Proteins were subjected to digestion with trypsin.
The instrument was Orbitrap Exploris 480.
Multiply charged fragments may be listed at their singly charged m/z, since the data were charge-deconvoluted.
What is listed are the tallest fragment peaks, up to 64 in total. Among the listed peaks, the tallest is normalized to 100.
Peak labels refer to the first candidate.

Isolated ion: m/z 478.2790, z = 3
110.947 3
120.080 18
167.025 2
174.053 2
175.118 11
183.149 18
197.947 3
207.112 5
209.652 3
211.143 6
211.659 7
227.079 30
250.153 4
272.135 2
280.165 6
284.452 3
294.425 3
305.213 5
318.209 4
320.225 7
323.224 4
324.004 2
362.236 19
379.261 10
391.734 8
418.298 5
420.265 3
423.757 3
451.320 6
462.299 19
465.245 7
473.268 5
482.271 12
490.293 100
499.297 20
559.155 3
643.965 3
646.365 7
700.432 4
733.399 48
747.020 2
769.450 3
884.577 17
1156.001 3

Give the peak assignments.
175.12 = y1 +R, 499.30 = y4 +PLN, 250.15 = y4++, 646.37 = y5 +F, 733.40 = y6 +S, 362.24 = b1 +(+304.21)-G, 490.29 = b2 +Q, 700.43 = b4 +PI, 272.14 = y2-NH3, 482.27 = y4-NH3, 473.27 = b2-NH3, 769.45 = b5-H2O, 462.30 = a2, 183.15 = internal PI-CO, 211.14 = internal PI, 120.08 = Imm-F, 305.21 = whole tag

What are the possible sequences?
(+304.21)-GQPISFPLNR (confidence 0.99)